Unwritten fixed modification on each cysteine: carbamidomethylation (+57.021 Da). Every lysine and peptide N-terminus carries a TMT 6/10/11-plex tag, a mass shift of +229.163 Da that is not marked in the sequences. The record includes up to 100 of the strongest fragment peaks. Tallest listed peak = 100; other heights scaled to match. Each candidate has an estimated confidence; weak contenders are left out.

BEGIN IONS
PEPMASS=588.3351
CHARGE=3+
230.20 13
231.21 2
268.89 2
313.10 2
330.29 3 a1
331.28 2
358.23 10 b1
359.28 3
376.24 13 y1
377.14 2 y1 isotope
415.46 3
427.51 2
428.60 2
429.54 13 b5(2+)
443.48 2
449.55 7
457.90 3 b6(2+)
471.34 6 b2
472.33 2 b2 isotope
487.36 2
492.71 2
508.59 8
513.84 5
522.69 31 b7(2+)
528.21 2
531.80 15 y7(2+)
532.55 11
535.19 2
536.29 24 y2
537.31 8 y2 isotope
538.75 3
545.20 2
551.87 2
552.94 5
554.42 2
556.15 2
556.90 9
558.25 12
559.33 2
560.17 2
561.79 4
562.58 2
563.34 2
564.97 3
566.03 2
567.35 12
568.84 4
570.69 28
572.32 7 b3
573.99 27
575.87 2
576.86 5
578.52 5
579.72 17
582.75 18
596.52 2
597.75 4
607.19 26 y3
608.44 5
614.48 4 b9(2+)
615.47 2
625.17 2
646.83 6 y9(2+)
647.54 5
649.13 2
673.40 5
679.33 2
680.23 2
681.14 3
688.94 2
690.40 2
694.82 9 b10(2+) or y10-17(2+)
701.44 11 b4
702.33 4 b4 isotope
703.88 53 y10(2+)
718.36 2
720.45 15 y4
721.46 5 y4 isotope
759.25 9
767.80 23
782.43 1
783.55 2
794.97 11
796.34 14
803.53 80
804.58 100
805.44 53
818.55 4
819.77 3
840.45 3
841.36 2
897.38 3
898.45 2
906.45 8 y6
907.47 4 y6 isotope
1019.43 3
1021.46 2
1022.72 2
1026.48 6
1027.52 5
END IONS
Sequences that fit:
  QITERGELACK | secure
Mods: only the fixed ones
Chemical formula: C69[13C]8H133N19[15N]2O23S
Monoisotopic mass: 1761.9813 Da
Precursor error: +1.2 ppm
Explained intensity: 32%
Bonds covered: 10 of 10
Protein: Dehydrodolichyl diphosphate synthase complex subunit RER2 (RER2, P35196)
Location: 109-119
Species: Saccharomyces cerevisiae
Precursor neutral mass: 1761.983 Da
Order taken from the database: none

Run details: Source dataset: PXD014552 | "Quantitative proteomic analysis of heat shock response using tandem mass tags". Sample origin: Saccharomyces cerevisiae. Yeast proteome changes during the heat shock response were quantified with TMT 2-plex labelling to assess the precision of peptide-level quantitation using multinotch MS3. Each labelled mix combines two conditions, was fractionated by basic-pH reversed-phase chromatography, and was analysed as a series of fractions; three such experiments were run. Conditions of this sample: run type: fraction series; method: TMT 2-plex, multinotch SPS-MS3, Orbitrap Fusion; fraction: super-fraction 1. Fragment masses are of low resolution, good to about 0.5 m/z.